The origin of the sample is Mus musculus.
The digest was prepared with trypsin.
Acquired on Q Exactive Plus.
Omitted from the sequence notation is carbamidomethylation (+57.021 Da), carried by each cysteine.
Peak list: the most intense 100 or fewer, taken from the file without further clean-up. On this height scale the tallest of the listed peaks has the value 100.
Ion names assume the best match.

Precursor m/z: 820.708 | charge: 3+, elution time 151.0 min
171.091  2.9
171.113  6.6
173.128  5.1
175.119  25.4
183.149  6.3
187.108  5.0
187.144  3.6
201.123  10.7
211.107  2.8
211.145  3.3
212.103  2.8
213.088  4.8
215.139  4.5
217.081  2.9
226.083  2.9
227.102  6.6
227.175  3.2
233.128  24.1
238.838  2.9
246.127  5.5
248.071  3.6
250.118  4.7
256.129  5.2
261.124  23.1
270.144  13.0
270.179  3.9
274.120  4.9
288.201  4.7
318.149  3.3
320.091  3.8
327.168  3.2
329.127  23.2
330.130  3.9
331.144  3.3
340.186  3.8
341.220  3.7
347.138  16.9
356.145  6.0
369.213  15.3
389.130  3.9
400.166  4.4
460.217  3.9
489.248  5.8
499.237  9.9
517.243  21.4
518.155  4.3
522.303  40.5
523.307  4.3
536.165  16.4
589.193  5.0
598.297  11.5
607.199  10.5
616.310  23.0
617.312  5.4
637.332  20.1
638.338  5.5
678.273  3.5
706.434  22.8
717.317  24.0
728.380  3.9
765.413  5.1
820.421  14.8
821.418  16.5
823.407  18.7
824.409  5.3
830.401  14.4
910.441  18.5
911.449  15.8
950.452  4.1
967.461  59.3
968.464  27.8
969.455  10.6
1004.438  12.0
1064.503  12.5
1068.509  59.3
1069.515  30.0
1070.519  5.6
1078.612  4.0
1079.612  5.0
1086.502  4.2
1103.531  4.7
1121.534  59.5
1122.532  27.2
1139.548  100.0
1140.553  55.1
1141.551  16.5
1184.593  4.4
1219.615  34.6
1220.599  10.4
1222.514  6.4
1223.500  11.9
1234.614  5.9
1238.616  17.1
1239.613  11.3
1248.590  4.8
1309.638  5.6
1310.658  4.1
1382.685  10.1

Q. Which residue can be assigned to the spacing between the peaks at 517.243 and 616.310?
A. Gap of 99.067 observed, consistent with residue mass 99.068 for valine (V).

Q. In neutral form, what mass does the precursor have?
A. 2459.102 Da, i.e. (m/z − 1.00728) × 3.

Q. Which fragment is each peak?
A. 175.119: y1 +R; 288.201: y2 +L; 522.303: y4 +SF; 637.332: y5 +D; 823.407: y6 +W; 910.441: y7 +S; 967.461: y8 +G; 1068.509: y9 +T; 1139.548: y10 +A; 1238.616: y11 +V; 187.108: b2 +VS; 347.138: b3 +C; 460.217: b4 +L; 517.243: b5 +G; 616.310: b6 +V; 1004.438: b10; 1222.514: b12 +M[+15.9949]A; 1121.534: y10-H2O; 1220.599: y11-H2O; 329.127: b3-H2O; 499.237: b5-H2O; 598.297: b6-H2O; 489.248: a5; 171.113: int(LG); 173.128: int(VT-CO); 201.123: int(VT); 217.081: int(TD); 246.127: int(CL-CO); 248.071: int(SC); 270.179: int(LGV); 274.120: int(CL); 318.149: int(M[+15.9949]AV); 320.091: int(DGM[+15.9949]); 331.144: int(CLG); 389.130: int(TDDG); 330.130: b3-H2O 13C; 523.307: y4 13C; 617.312: b6 13C; 638.338: y5 13C; 824.409: y6 13C; 911.449: y7 13C; 968.464: y8 13C; 1069.515: y9 13C; 1070.519: y9 13C2; 1122.532: y10-H2O 13C; 1140.553: y10 13C; 1141.551: y10 13C2; 1239.613: y11 13C

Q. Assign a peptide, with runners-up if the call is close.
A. VSCLGVTDDGM[+15.9949]AVATGSWDSFLR
How sure: very high